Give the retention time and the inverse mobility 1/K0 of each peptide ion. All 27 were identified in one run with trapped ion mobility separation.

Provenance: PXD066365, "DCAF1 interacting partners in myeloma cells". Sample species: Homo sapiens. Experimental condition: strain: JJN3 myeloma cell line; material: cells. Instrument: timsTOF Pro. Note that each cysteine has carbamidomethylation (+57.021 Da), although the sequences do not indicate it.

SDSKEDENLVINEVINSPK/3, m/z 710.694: 80.9 min, 1/K0 0.940
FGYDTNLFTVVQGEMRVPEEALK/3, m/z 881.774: 108.2 min, 1/K0 0.964
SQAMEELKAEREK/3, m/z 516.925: 34.0 min, 1/K0 0.776
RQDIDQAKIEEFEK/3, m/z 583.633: 51.5 min, 1/K0 0.856
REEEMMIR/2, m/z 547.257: 36.3 min, 1/K0 0.859
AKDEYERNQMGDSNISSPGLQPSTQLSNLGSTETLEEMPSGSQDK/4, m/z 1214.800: 87.0 min, 1/K0 1.007
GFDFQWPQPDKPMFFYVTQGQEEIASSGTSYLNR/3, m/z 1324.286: 110.0 min, 1/K0 1.161
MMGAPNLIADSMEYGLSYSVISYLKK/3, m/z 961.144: 112.8 min, 1/K0 1.149
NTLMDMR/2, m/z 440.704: 48.8 min, 1/K0 0.780
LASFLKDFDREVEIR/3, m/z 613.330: 87.7 min, 1/K0 0.879
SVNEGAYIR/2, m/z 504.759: 40.4 min, 1/K0 0.810
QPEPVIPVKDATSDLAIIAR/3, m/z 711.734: 92.1 min, 1/K0 0.881
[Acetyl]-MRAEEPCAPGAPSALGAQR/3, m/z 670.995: 69.2 min, 1/K0 0.884
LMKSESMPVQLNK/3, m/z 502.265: 52.3 min, 1/K0 0.778
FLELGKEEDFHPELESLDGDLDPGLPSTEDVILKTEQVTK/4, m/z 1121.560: 106.0 min, 1/K0 1.056
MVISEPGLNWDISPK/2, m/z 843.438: 94.1 min, 1/K0 1.069
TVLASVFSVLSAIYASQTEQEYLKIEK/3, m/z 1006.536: 118.0 min, 1/K0 1.206
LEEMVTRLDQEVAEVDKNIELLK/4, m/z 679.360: 106.6 min, 1/K0 0.946
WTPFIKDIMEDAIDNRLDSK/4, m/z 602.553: 102.4 min, 1/K0 0.890
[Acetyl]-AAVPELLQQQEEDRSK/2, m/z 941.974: 81.5 min, 1/K0 1.159
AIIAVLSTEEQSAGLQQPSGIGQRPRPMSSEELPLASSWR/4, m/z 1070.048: 97.2 min, 1/K0 1.136
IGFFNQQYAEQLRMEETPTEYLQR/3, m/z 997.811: 97.2 min, 1/K0 1.002
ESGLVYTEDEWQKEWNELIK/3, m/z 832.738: 106.6 min, 1/K0 0.952
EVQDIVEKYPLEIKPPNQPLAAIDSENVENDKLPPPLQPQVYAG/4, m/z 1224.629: 103.3 min, 1/K0 1.087
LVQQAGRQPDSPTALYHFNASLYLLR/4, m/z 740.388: 93.2 min, 1/K0 0.966
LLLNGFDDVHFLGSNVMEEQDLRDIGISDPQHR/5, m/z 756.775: 103.9 min, 1/K0 1.012
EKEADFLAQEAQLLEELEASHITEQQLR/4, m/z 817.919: 108.7 min, 1/K0 1.007